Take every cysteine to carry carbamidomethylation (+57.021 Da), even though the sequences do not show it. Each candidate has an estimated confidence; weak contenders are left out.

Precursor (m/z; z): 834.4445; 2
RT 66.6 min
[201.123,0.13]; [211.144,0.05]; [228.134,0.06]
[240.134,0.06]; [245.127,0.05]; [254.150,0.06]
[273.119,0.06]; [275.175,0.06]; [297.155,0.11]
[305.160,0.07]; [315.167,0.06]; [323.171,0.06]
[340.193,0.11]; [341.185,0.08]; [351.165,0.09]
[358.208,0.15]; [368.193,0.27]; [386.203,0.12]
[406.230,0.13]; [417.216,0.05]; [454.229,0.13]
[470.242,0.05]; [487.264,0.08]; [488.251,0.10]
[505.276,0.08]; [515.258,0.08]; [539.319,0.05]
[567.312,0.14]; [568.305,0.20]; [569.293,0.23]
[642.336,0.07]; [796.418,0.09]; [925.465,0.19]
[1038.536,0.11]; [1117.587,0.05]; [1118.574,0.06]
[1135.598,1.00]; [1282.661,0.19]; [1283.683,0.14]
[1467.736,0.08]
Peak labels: 406.230 is y4, 569.293 is y5 +Y, 796.418 is y7 +NI, 925.465 is y8 +E, 1038.536 is y9 +I, 1135.598 is y10 +P, 568.305 is y10^2, 1282.661 is y11 +F, 1467.736 is y14 +GGA, 201.123 is b2 +SL, 315.167 is b4 +GG, 386.203 is b5 +A, 454.229 is y8-H2O^2, 1117.587 is y10-H2O, 1118.574 is y10-NH3, 240.134 is b3-H2O, 297.155 is b4-H2O, 368.193 is b5-H2O, 515.258 is b6-H2O, 358.208 is a5, 211.144 is int PI, 228.134 is int NI, 245.127 is int FP, 567.312 is int PIENI
Sequences that fit:
#1 SLGGAFPIENIYSATK: 0.90
Mods: none
Calculated mass: 1666.8566 Da
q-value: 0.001
Organism: Homo sapiens
Neutral mass: 1666.874 Da

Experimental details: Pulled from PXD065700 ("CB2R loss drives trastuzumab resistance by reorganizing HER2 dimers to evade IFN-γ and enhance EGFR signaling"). Sample: Homo sapiens. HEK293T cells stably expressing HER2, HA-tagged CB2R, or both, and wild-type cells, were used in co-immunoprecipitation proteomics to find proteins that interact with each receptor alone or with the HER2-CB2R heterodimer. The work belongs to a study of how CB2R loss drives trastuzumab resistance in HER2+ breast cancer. Sample conditions: strain: HEK293T; material: cells; genotype: wild type. Digestion: trypsin. Spectra from Q Exactive, fragmentation method HCD.